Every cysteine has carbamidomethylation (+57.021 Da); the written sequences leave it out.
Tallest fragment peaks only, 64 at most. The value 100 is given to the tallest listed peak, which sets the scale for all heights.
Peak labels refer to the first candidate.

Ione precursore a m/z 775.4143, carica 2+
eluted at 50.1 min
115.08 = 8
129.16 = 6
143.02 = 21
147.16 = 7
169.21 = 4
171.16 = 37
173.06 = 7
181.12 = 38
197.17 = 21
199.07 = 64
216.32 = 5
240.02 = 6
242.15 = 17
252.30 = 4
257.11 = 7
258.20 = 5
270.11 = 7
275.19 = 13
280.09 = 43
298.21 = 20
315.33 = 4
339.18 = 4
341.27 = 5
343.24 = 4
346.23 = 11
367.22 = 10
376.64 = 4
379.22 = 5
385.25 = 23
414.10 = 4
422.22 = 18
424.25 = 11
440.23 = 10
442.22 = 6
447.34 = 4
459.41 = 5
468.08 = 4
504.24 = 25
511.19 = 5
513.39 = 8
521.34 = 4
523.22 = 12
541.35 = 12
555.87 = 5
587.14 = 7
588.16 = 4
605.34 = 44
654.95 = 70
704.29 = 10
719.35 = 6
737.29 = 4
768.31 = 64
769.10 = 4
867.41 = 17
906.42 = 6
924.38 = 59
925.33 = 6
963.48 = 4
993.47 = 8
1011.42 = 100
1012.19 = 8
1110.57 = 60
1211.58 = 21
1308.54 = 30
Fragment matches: a2 115.08, b2 143.02, y1 147.16, b3 242.15, y2-H2O 257.11, y2 275.19, b4 339.18, y3 346.23, b5-H2O 422.22, b5 440.23, y4 447.34, y5 504.24, a6 511.19, b6-H2O 521.34, y11^2+ 555.87, y6 605.34, y13^2+ 654.95, y14^2+ 704.29, y7 768.31, y8 867.41, y9-H2O 906.42, y9 924.38, y9 isotope 925.33, y10-H2O 993.47, y10 1011.42, y11 1110.57, y12 1211.58, y13 1308.54
Call: AAVPTVSGVYTGTAQK, probability 99%
Modified residues: none; Chemical formula: C68H112N18O23; Theoretical neutral mass: 1548.8148 Da; Precursor mass error: -0.5 ppm; Matched intensity: 61%; Source protein: Uncharacterized protein (SPN3US_0022, G5DEB5); Position in protein: 466-481; Taxon: Salmonella phage; Residues whose order the peaks leave open: none

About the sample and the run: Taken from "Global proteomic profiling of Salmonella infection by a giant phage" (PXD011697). Organism of origin: Salmonella phage SPN3US. Sample details: material: cells; medium: M9CA medium with glucose. Protein cleavage by trypsin. Data were collected on Orbitrap Fusion Lumos. Fragments were measured at unit resolution, so match them within 0.5 m/z.